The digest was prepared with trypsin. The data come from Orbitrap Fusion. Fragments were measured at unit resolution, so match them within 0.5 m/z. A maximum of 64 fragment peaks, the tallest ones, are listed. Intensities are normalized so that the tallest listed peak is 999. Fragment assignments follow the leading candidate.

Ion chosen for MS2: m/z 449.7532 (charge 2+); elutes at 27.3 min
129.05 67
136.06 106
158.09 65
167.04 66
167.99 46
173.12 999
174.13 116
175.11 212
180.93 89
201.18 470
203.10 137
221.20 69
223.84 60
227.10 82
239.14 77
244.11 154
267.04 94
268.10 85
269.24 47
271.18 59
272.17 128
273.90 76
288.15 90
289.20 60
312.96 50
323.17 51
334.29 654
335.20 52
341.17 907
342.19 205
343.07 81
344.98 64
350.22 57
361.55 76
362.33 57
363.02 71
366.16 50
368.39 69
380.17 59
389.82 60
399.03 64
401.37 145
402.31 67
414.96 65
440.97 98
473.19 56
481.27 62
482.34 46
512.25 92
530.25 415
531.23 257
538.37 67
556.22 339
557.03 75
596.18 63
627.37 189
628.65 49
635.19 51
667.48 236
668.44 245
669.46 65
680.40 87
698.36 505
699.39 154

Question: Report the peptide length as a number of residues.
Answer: The peptide is 10 residues long.

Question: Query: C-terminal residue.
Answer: The residue is lysine (K).

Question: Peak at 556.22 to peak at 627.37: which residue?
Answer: Between the peaks lies a gap of 71.15, matching alanine (A), for which the residue mass is 71.04.

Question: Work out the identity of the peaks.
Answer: y3 = 341.17 | y6 = 556.22 | y7 = 627.37 | y8 = 698.36 | b2 = 201.18 | b3 = 272.17 | y1-H2O = 129.05 | y2-NH3 = 227.10 | y3-H2O = 323.17 | y5-H2O = 481.27 | y6-H2O = 538.37 | a2 = 173.12 | y2 or a3 = 244.11 | prec-H2O++ = 440.97 | y6 13C = 557.03 | y8 13C = 699.39

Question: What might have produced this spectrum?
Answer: {"SLAAGGTPPK": "99%"}

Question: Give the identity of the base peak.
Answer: That peak, m/z 173.12, is a2: the first 2 residues (SL), charge 1+, minus CO.

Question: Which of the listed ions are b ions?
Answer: b2 and b3.